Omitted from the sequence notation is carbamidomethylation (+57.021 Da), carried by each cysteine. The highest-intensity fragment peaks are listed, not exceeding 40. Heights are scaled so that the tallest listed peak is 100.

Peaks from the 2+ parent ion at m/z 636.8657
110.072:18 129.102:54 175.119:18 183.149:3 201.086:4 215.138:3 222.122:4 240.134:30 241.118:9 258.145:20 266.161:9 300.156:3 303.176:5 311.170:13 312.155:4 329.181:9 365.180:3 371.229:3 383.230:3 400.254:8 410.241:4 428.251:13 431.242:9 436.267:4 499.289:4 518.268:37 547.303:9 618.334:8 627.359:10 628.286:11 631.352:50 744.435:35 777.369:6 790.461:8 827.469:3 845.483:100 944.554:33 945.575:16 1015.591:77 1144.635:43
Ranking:
  KEAVTILSQQR | high
Modifications: none; Elemental formula: C54H97N17O18; Theoretical neutral mass: 1271.7197 Da; Error: -2.3 ppm; Matched intensity: 75%; Backbone bonds with an ion: 9 of 10; Protein: Golgi-associated PDZ and coiled-coil motif-containing protein (GOPC, Q9HD26); Location: 350-360; Species: Homo sapiens; Order not shown by the fragments: S8-Q9
Ions assigned:
175.119  y1+
303.176  y2+
518.268  y4+
631.352  y5+
744.435  y6+
845.483  y7+
944.554  y8+
1015.591  y9+
1144.635  y10+
258.145  b2+
329.181  b3+
428.251  b4+
827.469  y7-H2O+
499.289  y9-H2O++
240.134  b2-H2O+
241.118  b2-NH3+
311.170  b3-H2O+
312.155  b3-NH3+
410.241  b4-H2O+
400.254  a4+
201.086  internal-EA
215.138  internal-TI
300.156  internal-EAV

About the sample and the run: Taxon: Homo sapiens. The fragmentation method was HCD.